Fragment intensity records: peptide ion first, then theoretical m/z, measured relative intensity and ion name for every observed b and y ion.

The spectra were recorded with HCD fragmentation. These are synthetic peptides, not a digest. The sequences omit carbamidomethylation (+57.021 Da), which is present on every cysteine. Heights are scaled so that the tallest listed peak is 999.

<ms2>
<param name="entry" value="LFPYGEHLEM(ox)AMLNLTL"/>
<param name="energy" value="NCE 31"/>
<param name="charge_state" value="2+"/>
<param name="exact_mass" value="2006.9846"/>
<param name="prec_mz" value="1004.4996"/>
<ms2>
<ion mass="132.102" relInt="90" annotation="y(1)"/>
<ion mass="233.150" relInt="355" annotation="y(2)"/>
<ion mass="261.160" relInt="729" annotation="b(2)"/>
<ion mass="346.234" relInt="96" annotation="y(3)"/>
<ion mass="358.213" relInt="75" annotation="b(3)"/>
<ion mass="617.284" relInt="241" annotation="b(10) 2+"/>
<ion mass="652.803" relInt="999" annotation="b(11) 2+"/>
<ion mass="718.323" relInt="305" annotation="b(12) 2+"/>
<ion mass="744.365" relInt="61" annotation="y(13) 2+"/>
<ion mass="774.865" relInt="47" annotation="b(13) 2+"/>
<ion mass="831.886" relInt="97" annotation="b(14) 2+"/>
<ion mass="844.399" relInt="275" annotation="b(7)"/>
<ion mass="888.428" relInt="75" annotation="b(15) 2+"/>
<ion mass="957.483" relInt="304" annotation="b(8)"/>
<ion mass="1086.526" relInt="276" annotation="b(9)"/>
<ion mass="1233.561" relInt="222" annotation="b(10)"/>
<ion mass="1304.598" relInt="465" annotation="b(11)"/>
<ion mass="1435.638" relInt="554" annotation="b(12)"/>
<ion mass="1487.723" relInt="36" annotation="y(13)"/>
<ion mass="1548.723" relInt="226" annotation="b(13)"/>
<ion mass="1662.766" relInt="114" annotation="b(14)"/>
<ion mass="1747.839" relInt="40" annotation="y(15)"/>
</ms2>
</ms2>

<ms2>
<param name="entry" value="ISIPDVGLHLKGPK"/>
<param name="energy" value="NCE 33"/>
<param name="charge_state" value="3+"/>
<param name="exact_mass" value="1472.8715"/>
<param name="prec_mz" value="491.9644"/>
<ms2>
<ion mass="147.113" relInt="18" annotation="y(1)"/>
<ion mass="201.123" relInt="132" annotation="b(2)"/>
<ion mass="215.145" relInt="3" annotation="y(4) 2+"/>
<ion mass="244.166" relInt="24" annotation="y(2)"/>
<ion mass="301.187" relInt="79" annotation="y(3)"/>
<ion mass="340.216" relInt="16" annotation="y(6) 2+"/>
<ion mass="396.758" relInt="3" annotation="y(7) 2+"/>
<ion mass="411.260" relInt="4" annotation="b(4)"/>
<ion mass="425.269" relInt="35" annotation="y(8) 2+"/>
<ion mass="429.282" relInt="40" annotation="y(4)"/>
<ion mass="474.803" relInt="243" annotation="y(9) 2+"/>
<ion mass="523.306" relInt="10" annotation="b(10) 2+"/>
<ion mass="532.317" relInt="75" annotation="y(10) 2+"/>
<ion mass="542.366" relInt="48" annotation="y(5)"/>
<ion mass="580.843" relInt="999" annotation="y(11) 2+"/>
<ion mass="637.385" relInt="79" annotation="y(12) 2+"/>
<ion mass="679.425" relInt="94" annotation="y(6)"/>
<ion mass="680.901" relInt="42" annotation="y(13) 2+"/>
<ion mass="792.509" relInt="29" annotation="y(7)"/>
<ion mass="849.531" relInt="144" annotation="y(8)"/>
<ion mass="948.599" relInt="64" annotation="y(9)"/>
<ion mass="1063.626" relInt="57" annotation="y(10)"/>
<ion mass="1160.679" relInt="81" annotation="y(11)"/>
</ms2>
</ms2>

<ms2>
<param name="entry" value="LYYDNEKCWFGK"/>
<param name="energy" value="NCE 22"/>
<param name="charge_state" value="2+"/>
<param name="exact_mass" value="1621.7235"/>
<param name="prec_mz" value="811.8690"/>
<ms2>
<ion mass="147.113" relInt="60" annotation="y(1)"/>
<ion mass="204.134" relInt="310" annotation="y(2)"/>
<ion mass="277.155" relInt="320" annotation="b(2)"/>
<ion mass="351.203" relInt="185" annotation="y(3)"/>
<ion mass="440.218" relInt="47" annotation="b(3)"/>
<ion mass="534.750" relInt="47" annotation="y(8) 2+"/>
<ion mass="537.282" relInt="90" annotation="y(4)"/>
<ion mass="555.245" relInt="91" annotation="b(4)"/>
<ion mass="592.264" relInt="91" annotation="y(9) 2+"/>
<ion mass="636.771" relInt="26" annotation="b(9) 2+"/>
<ion mass="669.288" relInt="34" annotation="b(5)"/>
<ion mass="673.795" relInt="999" annotation="y(10) 2+"/>
<ion mass="697.313" relInt="166" annotation="y(5)"/>
<ion mass="755.327" relInt="320" annotation="y(11) 2+"/>
<ion mass="798.330" relInt="88" annotation="b(6)"/>
<ion mass="825.408" relInt="166" annotation="y(6)"/>
<ion mass="926.425" relInt="44" annotation="b(7)"/>
<ion mass="954.450" relInt="60" annotation="y(7)"/>
<ion mass="1068.493" relInt="186" annotation="y(8)"/>
<ion mass="1086.456" relInt="55" annotation="b(8)"/>
<ion mass="1183.520" relInt="185" annotation="y(9)"/>
<ion mass="1272.535" relInt="113" annotation="b(9)"/>
<ion mass="1346.583" relInt="298" annotation="y(10)"/>
<ion mass="1419.604" relInt="169" annotation="b(10)"/>
<ion mass="1476.625" relInt="44" annotation="b(11)"/>
</ms2>
</ms2>

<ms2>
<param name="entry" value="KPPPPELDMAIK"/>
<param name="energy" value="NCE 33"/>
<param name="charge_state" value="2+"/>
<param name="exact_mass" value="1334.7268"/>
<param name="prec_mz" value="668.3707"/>
<ms2>
<ion mass="147.113" relInt="507" annotation="y(1)"/>
<ion mass="226.155" relInt="270" annotation="b(2)"/>
<ion mass="260.197" relInt="129" annotation="y(2)"/>
<ion mass="323.208" relInt="33" annotation="b(3)"/>
<ion mass="331.234" relInt="38" annotation="y(3)"/>
<ion mass="437.737" relInt="22" annotation="b(8) 2+"/>
<ion mass="458.744" relInt="94" annotation="y(8) 2+"/>
<ion mass="462.274" relInt="148" annotation="y(4)"/>
<ion mass="507.270" relInt="694" annotation="y(9) 2+"/>
<ion mass="538.776" relInt="26" annotation="b(10) 2+"/>
<ion mass="555.797" relInt="703" annotation="y(10) 2+"/>
<ion mass="604.323" relInt="999" annotation="y(11) 2+"/>
<ion mass="690.385" relInt="39" annotation="y(6)"/>
<ion mass="819.428" relInt="44" annotation="y(7)"/>
<ion mass="874.467" relInt="83" annotation="b(8)"/>
<ion mass="916.481" relInt="196" annotation="y(8)"/>
<ion mass="1013.534" relInt="537" annotation="y(9)"/>
<ion mass="1076.544" relInt="158" annotation="b(10)"/>
<ion mass="1110.586" relInt="820" annotation="y(10)"/>
<ion mass="1189.629" relInt="42" annotation="b(11)"/>
<ion mass="1207.639" relInt="88" annotation="y(11)"/>
</ms2>
</ms2>

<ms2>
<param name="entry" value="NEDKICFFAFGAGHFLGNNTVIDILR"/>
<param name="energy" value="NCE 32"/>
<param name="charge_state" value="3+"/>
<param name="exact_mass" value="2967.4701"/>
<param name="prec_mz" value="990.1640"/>
<ms2>
<ion mass="175.119" relInt="775" annotation="y(1)"/>
<ion mass="244.093" relInt="598" annotation="b(2)"/>
<ion mass="288.203" relInt="238" annotation="y(2)"/>
<ion mass="359.120" relInt="300" annotation="b(3)"/>
<ion mass="401.287" relInt="505" annotation="y(3)"/>
<ion mass="487.215" relInt="289" annotation="b(4)"/>
<ion mass="516.314" relInt="156" annotation="y(4)"/>
<ion mass="600.299" relInt="479" annotation="b(5)"/>
<ion mass="629.398" relInt="176" annotation="y(5)"/>
<ion mass="756.420" relInt="357" annotation="y(13) 2+"/>
<ion mass="797.859" relInt="318" annotation="b(14) 2+"/>
<ion mass="848.960" relInt="155" annotation="y(16) 2+"/>
<ion mass="922.494" relInt="361" annotation="y(17) 2+"/>
<ion mass="943.557" relInt="191" annotation="y(8)"/>
<ion mass="958.013" relInt="583" annotation="y(18) 2+"/>
<ion mass="1031.547" relInt="353" annotation="y(19) 2+"/>
<ion mass="1105.081" relInt="201" annotation="y(20) 2+"/>
<ion mass="1114.621" relInt="999" annotation="y(10)"/>
<ion mass="1185.097" relInt="589" annotation="y(21) 2+"/>
<ion mass="1227.706" relInt="792" annotation="y(11)"/>
<ion mass="1241.639" relInt="349" annotation="y(22) 2+"/>
<ion mass="1374.774" relInt="418" annotation="y(12)"/>
</ms2>
</ms2>

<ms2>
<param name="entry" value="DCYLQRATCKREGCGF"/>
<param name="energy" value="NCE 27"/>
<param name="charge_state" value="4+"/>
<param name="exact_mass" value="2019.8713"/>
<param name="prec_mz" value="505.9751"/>
<ms2>
<ion mass="166.086" relInt="259" annotation="y(1)"/>
<ion mass="223.108" relInt="79" annotation="y(2)"/>
<ion mass="276.065" relInt="140" annotation="b(2)"/>
<ion mass="439.128" relInt="22" annotation="b(3)"/>
<ion mass="447.877" relInt="27" annotation="y(11) 3+"/>
<ion mass="484.899" relInt="19" annotation="b(11) 3+"/>
<ion mass="490.563" relInt="89" annotation="y(12) 3+"/>
<ion mass="528.257" relInt="275" annotation="y(13) 3+"/>
<ion mass="582.612" relInt="999" annotation="y(14) 3+"/>
<ion mass="593.261" relInt="26" annotation="y(10) 2+"/>
<ion mass="619.271" relInt="29" annotation="b(15) 3+"/>
<ion mass="635.955" relInt="106" annotation="y(15) 3+"/>
<ion mass="735.340" relInt="40" annotation="y(12) 2+"/>
<ion mass="791.367" relInt="66" annotation="b(12) 2+"/>
<ion mass="791.883" relInt="51" annotation="y(13) 2+"/>
</ms2>
</ms2>

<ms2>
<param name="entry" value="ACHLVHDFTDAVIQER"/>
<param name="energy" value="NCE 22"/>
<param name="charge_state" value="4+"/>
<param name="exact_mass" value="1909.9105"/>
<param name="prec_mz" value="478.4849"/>
<ms2>
<ion mass="175.119" relInt="21" annotation="y(1)"/>
<ion mass="216.614" relInt="21" annotation="y(3) 2+"/>
<ion mass="232.075" relInt="9" annotation="b(2)"/>
<ion mass="273.156" relInt="156" annotation="y(4) 2+"/>
<ion mass="304.162" relInt="60" annotation="y(2)"/>
<ion mass="322.690" relInt="19" annotation="y(5) 2+"/>
<ion mass="399.510" relInt="6" annotation="b(10) 3+"/>
<ion mass="417.190" relInt="8" annotation="b(7) 2+"/>
<ion mass="432.220" relInt="420" annotation="y(3)"/>
<ion mass="490.724" relInt="13" annotation="b(8) 2+"/>
<ion mass="541.248" relInt="20" annotation="b(9) 2+"/>
<ion mass="545.304" relInt="471" annotation="y(4)"/>
<ion mass="560.622" relInt="5" annotation="y(14) 3+"/>
<ion mass="581.286" relInt="7" annotation="b(5)"/>
<ion mass="598.761" relInt="473" annotation="b(10) 2+"/>
<ion mass="634.280" relInt="999" annotation="b(11) 2+"/>
<ion mass="644.373" relInt="31" annotation="y(5)"/>
<ion mass="683.814" relInt="189" annotation="b(12) 2+"/>
<ion mass="718.345" relInt="8" annotation="b(6)"/>
<ion mass="1267.552" relInt="19" annotation="b(11)"/>
</ms2>
</ms2>

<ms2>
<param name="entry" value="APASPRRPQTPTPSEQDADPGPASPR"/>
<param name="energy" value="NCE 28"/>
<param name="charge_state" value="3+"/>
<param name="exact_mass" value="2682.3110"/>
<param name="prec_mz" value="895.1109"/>
<ms2>
<ion mass="169.097" relInt="4" annotation="b(2)"/>
<ion mass="175.119" relInt="7" annotation="y(1)"/>
<ion mass="240.134" relInt="6" annotation="b(3)"/>
<ion mass="272.172" relInt="13" annotation="y(2)"/>
<ion mass="327.166" relInt="6" annotation="b(4)"/>
<ion mass="341.188" relInt="8" annotation="y(7) 2+"/>
<ion mass="359.204" relInt="4" annotation="y(3)"/>
<ion mass="368.714" relInt="5" annotation="b(7) 2+"/>
<ion mass="527.294" relInt="5" annotation="y(5)"/>
<ion mass="531.794" relInt="8" annotation="b(10) 2+"/>
<ion mass="580.320" relInt="5" annotation="b(6)"/>
<ion mass="630.844" relInt="10" annotation="b(12) 2+"/>
<ion mass="681.368" relInt="894" annotation="y(7)"/>
<ion mass="712.326" relInt="10" annotation="y(14) 2+"/>
<ion mass="736.421" relInt="8" annotation="b(7)"/>
<ion mass="787.408" relInt="25" annotation="b(15) 2+"/>
<ion mass="796.395" relInt="5" annotation="y(8)"/>
<ion mass="811.376" relInt="6" annotation="y(16) 2+"/>
<ion mass="851.437" relInt="5" annotation="b(16) 2+"/>
<ion mass="867.432" relInt="39" annotation="y(9)"/>
<ion mass="908.950" relInt="147" annotation="b(17) 2+"/>
<ion mass="944.469" relInt="13" annotation="b(18) 2+"/>
<ion mass="982.459" relInt="6" annotation="y(10)"/>
<ion mass="1001.982" relInt="999" annotation="b(19) 2+"/>
<ion mass="1052.506" relInt="4" annotation="y(20) 2+"/>
<ion mass="1079.020" relInt="12" annotation="b(21) 2+"/>
<ion mass="1110.517" relInt="7" annotation="y(11)"/>
<ion mass="1163.065" relInt="6" annotation="b(23) 2+"/>
<ion mass="1206.581" relInt="9" annotation="b(24) 2+"/>
<ion mass="1239.560" relInt="4" annotation="y(12)"/>
<ion mass="1423.645" relInt="11" annotation="y(14)"/>
</ms2>
</ms2>

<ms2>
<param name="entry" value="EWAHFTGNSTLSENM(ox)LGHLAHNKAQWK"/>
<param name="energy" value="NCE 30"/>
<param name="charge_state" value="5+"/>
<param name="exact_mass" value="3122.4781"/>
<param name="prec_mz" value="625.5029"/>
<ms2>
<ion mass="147.113" relInt="296" annotation="y(1)"/>
<ion mass="333.192" relInt="117" annotation="y(2)"/>
<ion mass="387.716" relInt="59" annotation="y(6) 2+"/>
<ion mass="456.246" relInt="66" annotation="y(7) 2+"/>
<ion mass="524.225" relInt="58" annotation="b(4)"/>
<ion mass="532.288" relInt="122" annotation="y(4)"/>
<ion mass="555.288" relInt="420" annotation="y(14) 3+"/>
<ion mass="616.836" relInt="306" annotation="y(10) 2+"/>
<ion mass="627.313" relInt="999" annotation="y(16) 3+"/>
<ion mass="645.347" relInt="573" annotation="y(11) 2+"/>
<ion mass="665.007" relInt="349" annotation="y(17) 3+"/>
<ion mass="671.294" relInt="89" annotation="b(5)"/>
<ion mass="701.889" relInt="521" annotation="y(12) 2+"/>
<ion mass="774.426" relInt="103" annotation="y(6)"/>
<ion mass="775.406" relInt="271" annotation="y(13) 2+"/>
<ion mass="829.363" relInt="95" annotation="b(7)"/>
<ion mass="832.428" relInt="476" annotation="y(14) 2+"/>
<ion mass="896.949" relInt="120" annotation="y(15) 2+"/>
<ion mass="940.465" relInt="671" annotation="y(16) 2+"/>
<ion mass="943.406" relInt="97" annotation="b(8)"/>
</ms2>
</ms2>

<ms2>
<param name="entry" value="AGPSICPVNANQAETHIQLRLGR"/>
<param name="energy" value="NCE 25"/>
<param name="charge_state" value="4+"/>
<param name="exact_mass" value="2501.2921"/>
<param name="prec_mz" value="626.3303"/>
<ms2>
<ion mass="129.066" relInt="29" annotation="b(2)"/>
<ion mass="426.235" relInt="143" annotation="b(5)"/>
<ion mass="431.918" relInt="57" annotation="y(11) 3+"/>
<ion mass="512.618" relInt="48" annotation="y(13) 3+"/>
<ion mass="536.297" relInt="47" annotation="y(14) 3+"/>
<ion mass="574.312" relInt="54" annotation="y(15) 3+"/>
<ion mass="586.265" relInt="69" annotation="b(6)"/>
<ion mass="607.334" relInt="194" annotation="y(16) 3+"/>
<ion mass="611.854" relInt="48" annotation="y(10) 2+"/>
<ion mass="639.685" relInt="619" annotation="y(17) 3+"/>
<ion mass="647.373" relInt="330" annotation="y(11) 2+"/>
<ion mass="693.029" relInt="999" annotation="y(18) 3+"/>
<ion mass="711.402" relInt="75" annotation="y(12) 2+"/>
<ion mass="730.724" relInt="48" annotation="y(19) 3+"/>
<ion mass="759.734" relInt="35" annotation="y(20) 3+"/>
<ion mass="768.424" relInt="83" annotation="y(13) 2+"/>
<ion mass="792.085" relInt="49" annotation="y(21) 3+"/>
<ion mass="803.942" relInt="34" annotation="y(14) 2+"/>
<ion mass="860.964" relInt="217" annotation="y(15) 2+"/>
<ion mass="959.024" relInt="132" annotation="y(17) 2+"/>
<ion mass="967.467" relInt="30" annotation="b(10)"/>
</ms2>
</ms2>

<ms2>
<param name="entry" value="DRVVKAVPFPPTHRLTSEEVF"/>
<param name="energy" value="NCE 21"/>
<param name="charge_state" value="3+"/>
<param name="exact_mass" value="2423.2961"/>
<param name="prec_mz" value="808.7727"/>
<ms2>
<ion mass="166.086" relInt="121" annotation="y(1)"/>
<ion mass="265.155" relInt="63" annotation="y(2)"/>
<ion mass="433.266" relInt="163" annotation="b(8) 2+"/>
<ion mass="506.801" relInt="330" annotation="b(9) 2+"/>
<ion mass="555.327" relInt="196" annotation="b(10) 2+"/>
<ion mass="706.862" relInt="999" annotation="y(12) 2+"/>
<ion mass="768.473" relInt="241" annotation="b(7)"/>
<ion mass="828.923" relInt="296" annotation="y(14) 2+"/>
<ion mass="1012.594" relInt="379" annotation="b(9)"/>
<ion mass="1080.582" relInt="172" annotation="b(19) 2+"/>
<ion mass="1130.116" relInt="135" annotation="b(20) 2+"/>
</ms2>
</ms2>